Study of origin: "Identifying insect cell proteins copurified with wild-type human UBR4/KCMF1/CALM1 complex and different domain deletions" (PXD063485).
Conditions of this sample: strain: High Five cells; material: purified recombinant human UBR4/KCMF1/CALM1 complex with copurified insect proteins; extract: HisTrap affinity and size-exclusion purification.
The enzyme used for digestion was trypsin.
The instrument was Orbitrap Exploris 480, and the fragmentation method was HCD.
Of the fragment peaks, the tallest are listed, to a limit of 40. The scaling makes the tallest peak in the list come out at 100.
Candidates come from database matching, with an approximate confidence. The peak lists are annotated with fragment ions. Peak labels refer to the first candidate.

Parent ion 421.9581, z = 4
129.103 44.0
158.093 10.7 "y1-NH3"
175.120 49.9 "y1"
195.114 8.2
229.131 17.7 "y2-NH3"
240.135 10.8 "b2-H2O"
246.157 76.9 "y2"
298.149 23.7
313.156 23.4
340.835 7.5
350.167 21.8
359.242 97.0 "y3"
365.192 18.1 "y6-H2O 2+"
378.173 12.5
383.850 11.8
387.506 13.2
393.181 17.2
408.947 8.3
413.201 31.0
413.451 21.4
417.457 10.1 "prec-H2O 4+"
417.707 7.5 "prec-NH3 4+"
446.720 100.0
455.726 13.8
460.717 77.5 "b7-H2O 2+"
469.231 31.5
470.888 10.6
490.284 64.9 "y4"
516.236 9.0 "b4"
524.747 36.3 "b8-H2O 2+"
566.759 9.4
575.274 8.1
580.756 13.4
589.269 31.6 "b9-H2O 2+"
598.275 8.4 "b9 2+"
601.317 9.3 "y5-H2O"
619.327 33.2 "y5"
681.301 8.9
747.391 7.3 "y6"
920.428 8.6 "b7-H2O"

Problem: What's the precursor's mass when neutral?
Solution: Result 1683.803 Da; calc: (m/z − 1.00728) × 4.

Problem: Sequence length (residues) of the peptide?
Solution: It contains 13 residues.

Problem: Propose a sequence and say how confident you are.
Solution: EKEEREHQEMLAR [very strong, 99%]

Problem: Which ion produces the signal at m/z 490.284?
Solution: The peak at m/z 490.284 is y4: the last 4 residues (MLAR), charge 1+.

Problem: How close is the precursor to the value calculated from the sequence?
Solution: Theoretical m/z 421.9572; mass error +2.0 ppm.

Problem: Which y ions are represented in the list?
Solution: y1, y2, y3, y4, y5 and y6.

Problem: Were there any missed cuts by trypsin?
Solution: The number of missed sites is 2: after K2 and R5.